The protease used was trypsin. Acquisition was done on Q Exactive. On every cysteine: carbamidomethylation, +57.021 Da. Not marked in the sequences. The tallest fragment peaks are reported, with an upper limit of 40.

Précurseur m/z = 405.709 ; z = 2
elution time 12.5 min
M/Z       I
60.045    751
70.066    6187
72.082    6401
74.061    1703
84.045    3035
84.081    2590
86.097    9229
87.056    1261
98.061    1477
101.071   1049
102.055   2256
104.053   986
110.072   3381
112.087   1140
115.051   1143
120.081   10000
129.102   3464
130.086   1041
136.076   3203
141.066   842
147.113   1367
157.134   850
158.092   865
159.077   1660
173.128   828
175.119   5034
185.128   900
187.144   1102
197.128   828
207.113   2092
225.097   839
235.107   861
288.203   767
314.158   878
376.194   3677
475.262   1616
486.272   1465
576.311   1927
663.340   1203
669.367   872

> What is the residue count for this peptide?
Its length is 8 residues.

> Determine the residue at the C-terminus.
Arginine, R.

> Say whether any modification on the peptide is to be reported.
Modifications to report: none.

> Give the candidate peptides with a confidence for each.
FSTVGGSR
Est. probability: 99%

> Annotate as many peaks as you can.
| m/z | ion |
|---|---|
| 175.119 | y1 |
| 376.194 | y4 |
| 475.262 | y5 |
| 576.311 | y6 |
| 663.340 | y7 |
| 235.107 | b2 |
| 158.092 | y1-NH3 |
| 207.113 | a2 |
| 60.045 | imm S |
| 72.082 | imm V |
| 74.061 | imm T |
| 112.087 | imm R-NH3 |
| 120.081 | imm F |

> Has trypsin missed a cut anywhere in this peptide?
No site was missed.

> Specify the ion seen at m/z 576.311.
You are looking at y6 at m/z 576.311, which corresponds to the last 6 residues (TVGGSR), charge 1+.

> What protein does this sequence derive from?
Catalase (katE, Q1CZ54), residues 118 to 125.